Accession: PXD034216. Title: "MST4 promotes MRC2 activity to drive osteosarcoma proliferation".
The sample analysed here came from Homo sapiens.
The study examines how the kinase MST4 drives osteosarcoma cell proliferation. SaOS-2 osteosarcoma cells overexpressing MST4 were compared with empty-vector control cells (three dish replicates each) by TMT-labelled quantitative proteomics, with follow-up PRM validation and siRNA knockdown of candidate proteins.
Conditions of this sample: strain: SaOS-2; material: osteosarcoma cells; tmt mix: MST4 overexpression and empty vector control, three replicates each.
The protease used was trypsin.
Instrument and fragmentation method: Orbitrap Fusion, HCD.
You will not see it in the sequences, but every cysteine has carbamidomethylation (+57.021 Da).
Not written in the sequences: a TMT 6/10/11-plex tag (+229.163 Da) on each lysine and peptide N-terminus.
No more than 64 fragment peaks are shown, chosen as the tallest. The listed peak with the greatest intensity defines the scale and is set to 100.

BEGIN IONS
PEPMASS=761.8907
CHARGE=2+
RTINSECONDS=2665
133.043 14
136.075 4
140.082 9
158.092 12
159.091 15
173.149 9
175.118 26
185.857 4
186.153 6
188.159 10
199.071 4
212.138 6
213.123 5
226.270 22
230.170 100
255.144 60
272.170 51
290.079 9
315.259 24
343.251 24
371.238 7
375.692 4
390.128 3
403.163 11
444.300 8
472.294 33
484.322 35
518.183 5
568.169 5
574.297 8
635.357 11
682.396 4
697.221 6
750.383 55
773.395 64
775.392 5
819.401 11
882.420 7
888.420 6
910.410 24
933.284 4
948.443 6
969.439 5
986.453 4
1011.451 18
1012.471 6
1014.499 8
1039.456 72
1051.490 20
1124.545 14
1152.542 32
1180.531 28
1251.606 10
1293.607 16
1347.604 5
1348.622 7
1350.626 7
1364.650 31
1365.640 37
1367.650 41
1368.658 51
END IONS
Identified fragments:
175.118,y1+
272.170,y2+
371.238,y3+
484.322,y4+
773.395,y6+
888.420,y7+
1051.490,y8+
1180.531,y9+
343.251,b1+
472.294,b2+
635.357,b3+
750.383,b4+
910.410,b5+
1039.456,b6+
1152.542,b7+
1251.606,b8+
158.092,y1-NH3+
255.144,y2-NH3+
315.259,a1+
444.300,a2+
882.420,a5+
1124.545,a7+
290.079,internal-CE
403.163,internal-CEL
568.169,internal-EYDC
133.043,imm. C(cam)
136.075,imm. Y
230.170,tag ion
Best candidate: IEYDCELVPR (99%)
Modified residues: only the fixed ones | Calculated monoisotopic mass: 1521.7700 Da | Precursor mass error: -2.1 ppm | Share of listed intensity explained: 67% | Protein match: Protein RCC2 (RCC2, Q9P258) | Position in protein: 301-310 | Organism: Homo sapiens